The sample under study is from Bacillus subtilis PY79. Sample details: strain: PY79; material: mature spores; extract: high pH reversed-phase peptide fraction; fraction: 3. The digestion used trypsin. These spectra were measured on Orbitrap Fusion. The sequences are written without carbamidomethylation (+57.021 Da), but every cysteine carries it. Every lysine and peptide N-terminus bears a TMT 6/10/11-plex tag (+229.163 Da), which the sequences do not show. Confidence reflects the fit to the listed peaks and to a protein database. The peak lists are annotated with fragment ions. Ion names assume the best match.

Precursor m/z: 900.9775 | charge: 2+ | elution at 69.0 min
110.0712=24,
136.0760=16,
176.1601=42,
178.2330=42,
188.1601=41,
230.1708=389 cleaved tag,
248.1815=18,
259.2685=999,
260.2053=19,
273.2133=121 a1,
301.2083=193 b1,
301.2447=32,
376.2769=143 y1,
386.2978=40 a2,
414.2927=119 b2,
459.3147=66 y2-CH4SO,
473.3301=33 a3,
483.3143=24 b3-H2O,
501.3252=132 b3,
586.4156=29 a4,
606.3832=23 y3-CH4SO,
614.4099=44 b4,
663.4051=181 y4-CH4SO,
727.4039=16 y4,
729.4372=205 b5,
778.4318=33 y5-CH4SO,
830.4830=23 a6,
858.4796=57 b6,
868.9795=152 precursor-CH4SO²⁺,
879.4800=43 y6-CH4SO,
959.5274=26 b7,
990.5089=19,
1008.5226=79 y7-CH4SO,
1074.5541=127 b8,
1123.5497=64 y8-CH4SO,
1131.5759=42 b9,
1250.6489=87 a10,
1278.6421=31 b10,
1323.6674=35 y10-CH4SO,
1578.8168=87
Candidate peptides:
* ALSLN(+0.98)ETDGFM(+15.99)K, 99%
Molecular formula: C73[13C]8H131N15[15N]2O26S; Monoisotopic mass: 1799.9381 Da; Share of listed intensity explained: 66%; Backbone bonds with an ion: 11 of 11; Organism: Bacillus subtilis; Observed mass: 1799.940 Da; Order not fixed by the main ion series: none